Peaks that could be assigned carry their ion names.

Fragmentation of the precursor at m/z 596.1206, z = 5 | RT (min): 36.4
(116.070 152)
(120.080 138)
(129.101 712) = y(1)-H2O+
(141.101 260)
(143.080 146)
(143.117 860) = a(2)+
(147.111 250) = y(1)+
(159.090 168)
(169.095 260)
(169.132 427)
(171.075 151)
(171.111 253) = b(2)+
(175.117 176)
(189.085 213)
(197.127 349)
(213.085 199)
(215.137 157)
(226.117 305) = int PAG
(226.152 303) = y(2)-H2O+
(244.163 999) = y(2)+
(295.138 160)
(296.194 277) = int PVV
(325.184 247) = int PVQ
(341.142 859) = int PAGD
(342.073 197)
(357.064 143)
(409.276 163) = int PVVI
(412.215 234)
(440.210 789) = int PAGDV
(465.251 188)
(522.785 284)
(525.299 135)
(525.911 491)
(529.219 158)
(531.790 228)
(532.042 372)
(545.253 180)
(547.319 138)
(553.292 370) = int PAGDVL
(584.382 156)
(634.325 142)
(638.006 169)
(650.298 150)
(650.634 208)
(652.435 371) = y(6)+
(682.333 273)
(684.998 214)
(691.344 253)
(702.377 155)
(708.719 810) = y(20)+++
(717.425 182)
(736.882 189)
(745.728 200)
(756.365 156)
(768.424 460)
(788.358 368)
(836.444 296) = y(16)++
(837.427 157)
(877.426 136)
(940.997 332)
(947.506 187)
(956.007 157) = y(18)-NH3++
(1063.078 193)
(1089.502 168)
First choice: GLPAGDVLEPVQKPHEGPGEMGKPVVIPK selected as M+1, probability 0.40; alternatively GLPAGDVLEPVQ[+0.9840]KPHEGPGEMGKPVVIPK, probability 0.20
Observed mass: 2975.567 Da (M+1 peak)

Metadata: Sample origin: Homo sapiens. Protein cleavage by trypsin. The technique used to fragment the peptides was HCD.